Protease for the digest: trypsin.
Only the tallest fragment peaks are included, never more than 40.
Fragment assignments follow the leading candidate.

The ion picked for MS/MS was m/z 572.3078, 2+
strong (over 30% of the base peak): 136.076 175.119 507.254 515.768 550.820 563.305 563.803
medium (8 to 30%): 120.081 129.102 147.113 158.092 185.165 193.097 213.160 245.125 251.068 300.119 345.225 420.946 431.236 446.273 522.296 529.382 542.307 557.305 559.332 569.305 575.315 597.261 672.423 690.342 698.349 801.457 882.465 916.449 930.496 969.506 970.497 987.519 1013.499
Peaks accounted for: y1 +R (175.119) | y4 +LAS (446.273) | y5 +E (575.315) | y6 +D (690.342) | y9^2 +PSR (515.768) | b5 (569.305) | b6 +E (698.349) | b8 +LA (882.465) | b9 +S (969.506) | y1-17 (158.092) | y2-17 (245.125) | y5-18 (557.305) | y8-17 (916.449) | y9-17 (1013.499) | y9-17^2 (507.254) | precursor-18^2 (563.305) | precursor-17^2 (563.803)
Best hit: IPSRDELASR (0.99)
Elemental formula: C47H82N16O17 | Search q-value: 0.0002 | Protein match: Eukaryotic translation initiation factor 3 subunit B (PTSG_00926, F2TXW4) | Location: 329-338 | Species: Salpingoeca rosetta